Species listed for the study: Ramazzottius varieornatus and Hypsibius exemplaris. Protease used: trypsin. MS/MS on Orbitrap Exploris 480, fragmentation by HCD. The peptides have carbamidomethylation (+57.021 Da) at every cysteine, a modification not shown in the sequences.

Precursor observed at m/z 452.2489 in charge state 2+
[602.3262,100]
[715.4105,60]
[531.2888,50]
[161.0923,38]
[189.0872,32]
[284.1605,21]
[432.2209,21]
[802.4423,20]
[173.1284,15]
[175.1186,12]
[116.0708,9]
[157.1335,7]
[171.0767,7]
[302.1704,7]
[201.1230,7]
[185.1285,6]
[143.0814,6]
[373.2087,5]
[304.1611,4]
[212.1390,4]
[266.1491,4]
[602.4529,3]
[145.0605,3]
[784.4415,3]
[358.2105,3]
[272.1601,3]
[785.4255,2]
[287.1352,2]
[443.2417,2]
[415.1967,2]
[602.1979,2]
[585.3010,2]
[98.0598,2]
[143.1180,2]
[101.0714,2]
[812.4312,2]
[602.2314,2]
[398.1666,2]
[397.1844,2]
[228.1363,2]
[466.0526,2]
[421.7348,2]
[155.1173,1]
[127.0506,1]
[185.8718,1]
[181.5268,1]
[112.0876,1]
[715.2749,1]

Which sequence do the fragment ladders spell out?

The precursor at m/z 452.2489 with charge 2+ has a neutral mass of 902.483 Da.

y series, read from the C-terminus, beginning at water plus a proton (19.018):
y1 175.1186: +156.1008 = R
y2 304.1611: +129.0425 = E
y3 432.2209: +128.0598 = Q
y4 531.2888: +99.0679 = V
y5 602.3262: +71.0374 = A
y6 715.4105: +113.0843 = L/I
y7 802.4423: +87.0318 = S
Subtracting the last y ion from MH+: 101.05 = T

Stepping through the b ions from the N-terminus, beginning from a proton (1.007):
b2 189.0872: +188.0799 = a gap that may be G + M, or S + T (this step gives no order)
b3 302.1704: +113.0832 = L/I
b4 373.2087: +71.0383 = A

The spectrum is assigned to TSLAVQER, calculated mass 902.482 Da. Caveat: nothing in these steps tells L from I.

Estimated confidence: 99%
Identified fragments:
| m/z | ion |
|---|---|
| 175.12 | y1 |
| 304.16 | y2 |
| 432.22 | y3 |
| 531.29 | y4 |
| 266.15 | y4^2 |
| 602.33 | y5 |
| 715.41 | y6 |
| 358.21 | y6^2 |
| 802.44 | y7 |
| 189.09 | b2 |
| 302.17 | b3 |
| 373.21 | b4 |
| 287.14 | y2-NH3 |
| 415.20 | y3-NH3 |
| 585.30 | y5-NH3 |
| 171.08 | b2-H2O |
| 284.16 | b3-H2O |
| 161.09 | a2 |
| 443.24 | precursor-H2O^2 |
| 157.13 | int. LA-CO |
| 173.13 | int. SL-CO |
| 185.13 | int. LA |
| 201.12 | int. SL |
| 228.14 | int. VQ |
| 272.16 | int. SLA |
| 101.07 | imm(Q) |
| 112.09 | imm(R-NH3) |